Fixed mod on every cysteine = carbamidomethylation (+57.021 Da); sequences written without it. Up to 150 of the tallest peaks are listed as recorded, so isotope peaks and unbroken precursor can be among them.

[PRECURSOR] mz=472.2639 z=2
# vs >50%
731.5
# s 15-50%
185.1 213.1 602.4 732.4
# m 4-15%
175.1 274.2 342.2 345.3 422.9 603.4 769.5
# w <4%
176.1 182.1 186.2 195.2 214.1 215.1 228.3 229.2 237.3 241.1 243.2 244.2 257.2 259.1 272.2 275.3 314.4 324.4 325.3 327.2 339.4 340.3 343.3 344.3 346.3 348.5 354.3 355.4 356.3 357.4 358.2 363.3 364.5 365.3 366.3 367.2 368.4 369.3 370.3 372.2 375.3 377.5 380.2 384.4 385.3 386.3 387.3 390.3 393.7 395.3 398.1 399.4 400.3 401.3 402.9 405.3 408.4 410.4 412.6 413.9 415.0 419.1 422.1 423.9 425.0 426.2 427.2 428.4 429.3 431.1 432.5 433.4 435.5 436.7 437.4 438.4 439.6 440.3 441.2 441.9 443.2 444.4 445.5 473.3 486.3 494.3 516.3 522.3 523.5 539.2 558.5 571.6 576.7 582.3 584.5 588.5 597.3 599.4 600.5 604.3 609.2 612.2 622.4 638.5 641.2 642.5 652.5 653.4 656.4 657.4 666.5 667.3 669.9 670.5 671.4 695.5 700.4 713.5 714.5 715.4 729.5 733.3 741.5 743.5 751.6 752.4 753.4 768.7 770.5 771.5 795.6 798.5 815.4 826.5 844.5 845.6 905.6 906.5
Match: VIEEQAVR (prob. 99%)
Modified residues: none
Formula: C40H70N12O14
Calculated monoisotopic mass: 942.5134 Da
Mass error: -0.2 ppm
Share of listed intensity explained: 75%
Bonds covered: 6 of 7
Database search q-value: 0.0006
Protein match: Small ribosomal subunit protein uS2 (rpsB, Q601Z3)
Residues: 112-119
Protein's organism: Mesomycoplasma hyopneumoniae
What each peak is:
| m/z | ion |
|---|---|
| 175.1 | y1+ |
| 274.2 | y2+ |
| 345.3 | y3+ |
| 602.4 | y5+ |
| 731.5 | y6+ |
| 366.3 | y6++ |
| 844.5 | y7+ |
| 422.9 | y7++ |
| 213.1 | b2+ |
| 342.2 | b3+ |
| 670.5 | b6+ |
| 769.5 | b7+ |
| 713.5 | y6-H2O+ |
| 185.1 | a2+ |
| 603.4 | y5+ isotope |
| 671.4 | b6+ isotope |
| 732.4 | y6+ isotope |
| 770.5 | b7+ isotope |
| 845.6 | y7+ isotope |

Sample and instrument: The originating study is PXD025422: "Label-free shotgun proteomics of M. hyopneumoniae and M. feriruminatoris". The study covers Mesomycoplasma hyopneumoniae 232 and Mycoplasma feriruminatoris. The sample was digested using trypsin. Acquired on LTQ Orbitrap Velos with CID. Fragments were measured at unit resolution, so match them within 0.5 m/z.